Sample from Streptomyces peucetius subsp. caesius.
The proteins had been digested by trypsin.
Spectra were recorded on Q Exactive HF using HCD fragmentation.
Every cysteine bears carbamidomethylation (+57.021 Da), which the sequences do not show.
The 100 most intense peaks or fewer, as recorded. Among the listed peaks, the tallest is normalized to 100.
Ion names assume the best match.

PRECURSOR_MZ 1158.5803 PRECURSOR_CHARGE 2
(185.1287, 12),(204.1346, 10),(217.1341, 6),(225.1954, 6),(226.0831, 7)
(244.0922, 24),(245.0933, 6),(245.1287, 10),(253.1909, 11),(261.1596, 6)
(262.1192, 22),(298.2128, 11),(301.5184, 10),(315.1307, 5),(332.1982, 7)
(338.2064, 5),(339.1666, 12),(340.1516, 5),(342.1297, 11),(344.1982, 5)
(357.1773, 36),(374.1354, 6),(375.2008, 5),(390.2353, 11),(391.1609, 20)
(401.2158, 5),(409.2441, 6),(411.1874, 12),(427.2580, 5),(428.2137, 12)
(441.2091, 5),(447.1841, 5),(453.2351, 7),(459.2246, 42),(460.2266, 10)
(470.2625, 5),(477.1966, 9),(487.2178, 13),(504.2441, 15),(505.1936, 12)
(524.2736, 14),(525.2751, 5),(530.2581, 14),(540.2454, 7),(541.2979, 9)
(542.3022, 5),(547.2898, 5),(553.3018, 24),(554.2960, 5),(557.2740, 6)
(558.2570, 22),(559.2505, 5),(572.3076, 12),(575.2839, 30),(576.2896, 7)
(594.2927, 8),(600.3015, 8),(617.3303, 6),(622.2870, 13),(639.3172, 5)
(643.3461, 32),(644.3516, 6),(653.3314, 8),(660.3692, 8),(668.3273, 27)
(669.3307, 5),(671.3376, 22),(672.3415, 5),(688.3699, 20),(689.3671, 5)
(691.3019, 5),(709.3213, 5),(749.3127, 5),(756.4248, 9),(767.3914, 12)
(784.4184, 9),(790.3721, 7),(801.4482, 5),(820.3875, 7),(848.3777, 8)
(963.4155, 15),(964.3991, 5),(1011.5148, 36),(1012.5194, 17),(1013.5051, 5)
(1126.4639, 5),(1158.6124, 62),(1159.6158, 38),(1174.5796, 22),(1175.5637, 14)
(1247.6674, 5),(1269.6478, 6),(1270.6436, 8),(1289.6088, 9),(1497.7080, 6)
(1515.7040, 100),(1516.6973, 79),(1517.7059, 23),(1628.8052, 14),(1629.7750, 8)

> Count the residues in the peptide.
Number of residues: 20.

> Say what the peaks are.
y2 +GK 204.13 | y4 +SV 390.24 | y5 +Y 553.30 | y6 +D 668.33 | y7 +V 767.39 | y9 +PF 1011.51 | y10 +Y 1174.58 | y11 +D 1289.61 | y13 +PE 1515.70 | b2 +AL 185.13 | b3 +F 332.20 | b5 +NE 575.28 | b6 +L 688.37 | b7 +L 801.45 | y13-H2O 1497.71 | b5-H2O 557.27 | b5-NH3 558.26 | b6-NH3 671.34 | b7-NH3 784.42 | a5 547.29 | a6 660.37 | int NEL-H2O 339.17 | int PED 342.13 | int PFV 344.20 | int NEL 357.18 | int LFN 375.20 | int FNE 391.16 | int PFVD 459.22 | int NELL 470.26 | int LFNE 504.24 | int PEDY 505.19 | int PFVDY 622.29 | int PFVDYS 709.32 | int PEDYPF 749.31 | int PFVD M+1 460.23 | b5 M+1 576.29 | y6 M+1 669.33 | b6-NH3 M+1 672.34 | b6 M+1 689.37 | y9 M+1 1012.52 | y13 M+1 1516.70 | y13 M+2 1517.71

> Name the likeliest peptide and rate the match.
1. ALFNELLPEDYPFVDYSVGK	very high